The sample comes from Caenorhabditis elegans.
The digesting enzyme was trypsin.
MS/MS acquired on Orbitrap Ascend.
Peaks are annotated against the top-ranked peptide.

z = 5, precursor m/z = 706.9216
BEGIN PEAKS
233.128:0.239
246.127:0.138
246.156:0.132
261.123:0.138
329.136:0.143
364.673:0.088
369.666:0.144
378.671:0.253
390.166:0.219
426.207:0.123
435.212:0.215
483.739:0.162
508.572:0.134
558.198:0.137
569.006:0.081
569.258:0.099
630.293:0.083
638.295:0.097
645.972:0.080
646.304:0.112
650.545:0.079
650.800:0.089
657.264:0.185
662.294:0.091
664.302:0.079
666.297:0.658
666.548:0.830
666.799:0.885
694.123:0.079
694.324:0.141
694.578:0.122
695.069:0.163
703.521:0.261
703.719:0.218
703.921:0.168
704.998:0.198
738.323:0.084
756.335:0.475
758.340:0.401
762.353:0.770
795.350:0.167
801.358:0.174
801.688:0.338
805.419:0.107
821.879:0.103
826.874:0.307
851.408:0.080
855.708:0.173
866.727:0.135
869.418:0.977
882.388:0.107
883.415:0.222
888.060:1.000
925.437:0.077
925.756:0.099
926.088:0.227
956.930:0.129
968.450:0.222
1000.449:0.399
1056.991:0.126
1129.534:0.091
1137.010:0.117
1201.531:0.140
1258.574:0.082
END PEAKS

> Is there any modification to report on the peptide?
Yes. Mods: oxidation on M1, carbamidomethylation on C12 and oxidation on M15.

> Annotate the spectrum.
246.156 [y2 +AR] | 762.353 [y12^2+] | 508.572 [y12^3+] | 826.874 [y13^2+ +E] | 883.415 [y14^2+ +I] | 956.930 [y15^2+ +M(ox)] | 638.295 [y15^3+] | 1000.449 [y16^2+ +S] | 1056.991 [y17^2+ +I] | 704.998 [y17^3+] | 1137.010 [y18^2+ +C(cam)] | 758.340 [y18^3+] | 1201.531 [y19^2+ +E] | 801.358 [y19^3+] | 855.708 [y20^3+ +Y] | 888.060 [y21^3+ +P] | 925.756 [y22^3+ +L] | 558.198 [b5] | 657.264 [b6 +V] | 329.136 [b6^2+] | 756.335 [b7 +V] | 378.671 [b7^2+] | 869.418 [b8 +L] | 435.212 [b8^2+] | 483.739 [b9^2+ +P] | 1129.534 [b10 +Y] | 1258.574 [b11 +E] | 866.727 [b22^3+] | 968.450 [y16-CH4SO^2+] | 738.323 [b7-H2O] | 369.666 [b7-H2O^2+] | 805.419 [b8-CH4SO] | 851.408 [b8-H2O] | 426.207 [b8-H2O^2+] | 694.123 [precursor-CH4SO^5+] | 703.521 [precursor-NH3^5+] | 233.128 [PY-CO internal] | 261.123 [PY internal] | 390.166 [PYE internal] | 694.324 [precursor-CH4SO^5+ M+1] | 703.719 [precursor-NH3^5+ M+1] | 703.921 [precursor-NH3^5+ M+2] | 801.688 [y19^3+ M+1] | 926.088 [y22^3+ M+1]

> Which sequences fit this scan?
{"M(ox)TDGHVVLPYEC(cam)ISM(ox)IEPHREAYEEHEAR": 0.98}

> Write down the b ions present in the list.
b5, b6, b7, b8, b9, b10, b11 and b22.

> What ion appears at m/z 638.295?
Ion y15^3+ is the peak at m/z 638.295: the last 15 residues (MIEPHREAYEEHEAR), charge 3+.

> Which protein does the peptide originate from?
Chromosome condensation protein dpy-27 (dpy-27, P48996), residues 1083 to 1111.